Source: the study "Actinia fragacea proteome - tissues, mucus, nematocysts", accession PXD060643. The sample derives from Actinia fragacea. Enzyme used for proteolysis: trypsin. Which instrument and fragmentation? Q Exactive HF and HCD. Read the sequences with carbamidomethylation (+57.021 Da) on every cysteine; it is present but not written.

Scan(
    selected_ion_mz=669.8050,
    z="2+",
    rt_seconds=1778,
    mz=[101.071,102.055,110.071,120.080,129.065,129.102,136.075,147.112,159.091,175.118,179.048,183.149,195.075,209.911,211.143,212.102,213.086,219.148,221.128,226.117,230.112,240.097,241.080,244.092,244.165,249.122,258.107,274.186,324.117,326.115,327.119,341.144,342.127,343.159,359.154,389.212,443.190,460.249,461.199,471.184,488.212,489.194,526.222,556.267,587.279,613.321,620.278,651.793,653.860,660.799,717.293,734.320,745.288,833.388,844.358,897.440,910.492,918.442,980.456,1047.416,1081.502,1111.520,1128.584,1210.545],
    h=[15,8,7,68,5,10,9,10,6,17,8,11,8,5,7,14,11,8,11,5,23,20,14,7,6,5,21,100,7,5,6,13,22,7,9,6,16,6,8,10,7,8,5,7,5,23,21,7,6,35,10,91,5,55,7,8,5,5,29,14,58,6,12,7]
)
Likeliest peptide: QETFVNCADVR - 0.99
Modifications: only the fixed ones | Calculated monoisotopic mass: 1337.6034 Da | Precursor error: -5.9 ppm | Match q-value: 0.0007 | From protein: Uncharacterized protein LOC116290838 (LOC116290838, A0A6P8HMD9)
Interpreted peaks: {"101.071": "a1", "102.055": "imm(E)", "120.080": "imm(F)", "175.118": "y1", "221.128": "int(TF-CO)", "230.112": "a2", "240.097": "b2-H2O", "241.080": "b2-NH3", "249.122": "int(TF)", "258.107": "b2", "274.186": "y2", "341.144": "b3-H2O", "342.127": "b3-NH3", "359.154": "b3", "389.212": "y3", "460.249": "y4", "488.212": "b4-H2O", "489.194": "b4-NH3", "587.279": "b5-H2O", "620.278": "y5", "660.799": "prec-H2O++", "717.293": "y6-NH3", "734.320": "y6", "833.388": "y7", "980.456": "y8", "1047.416": "b9-H2O", "1081.502": "y9", "1210.545": "y10"}